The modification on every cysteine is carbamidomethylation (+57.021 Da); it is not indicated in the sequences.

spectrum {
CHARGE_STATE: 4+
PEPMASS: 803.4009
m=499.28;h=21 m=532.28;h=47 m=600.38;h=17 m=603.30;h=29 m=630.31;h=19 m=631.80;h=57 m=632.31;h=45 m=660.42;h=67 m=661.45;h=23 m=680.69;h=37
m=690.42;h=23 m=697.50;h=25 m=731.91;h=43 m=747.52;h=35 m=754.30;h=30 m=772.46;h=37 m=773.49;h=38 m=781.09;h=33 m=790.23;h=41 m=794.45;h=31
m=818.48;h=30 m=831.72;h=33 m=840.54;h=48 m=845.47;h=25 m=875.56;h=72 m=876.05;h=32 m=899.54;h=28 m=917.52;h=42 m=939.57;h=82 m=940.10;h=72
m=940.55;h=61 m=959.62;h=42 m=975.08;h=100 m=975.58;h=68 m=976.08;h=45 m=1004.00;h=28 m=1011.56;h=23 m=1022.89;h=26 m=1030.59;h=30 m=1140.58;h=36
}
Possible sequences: {"GAVASLMAAVSTLLQHAGAGAAGDGTGAGSGAGEQAK": 0.90}
Modifications: none
Molecular formula: C132H220N42O49S
Error: +0.3 ppm
Organism: Acidithiobacillus caldus
Order not shown by the fragments: G1-L6, S11-L13, L14-Q15, H16-A21, D24-G29, G33-K37
Peak labels:
b6	499.28
y5	532.28
y22^3	600.38
y6	603.30
b7	630.31
y7	660.42
y7 13C	661.45
y24^3	680.69
y8	747.52
b9	772.46
y27^3	781.09
y10 or b19^2	875.56
y22^2	899.54
b21^2	939.57
b22^2	975.08
b23^2	1004.00

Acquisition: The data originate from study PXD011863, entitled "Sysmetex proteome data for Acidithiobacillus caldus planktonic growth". The material is from Acidithiobacillus caldus. The sample: material: planktonic cells. Cleaved with trypsin. Note that the instrument was LTQ Orbitrap Elite. Fragment masses are of low resolution, good to about 0.5 m/z.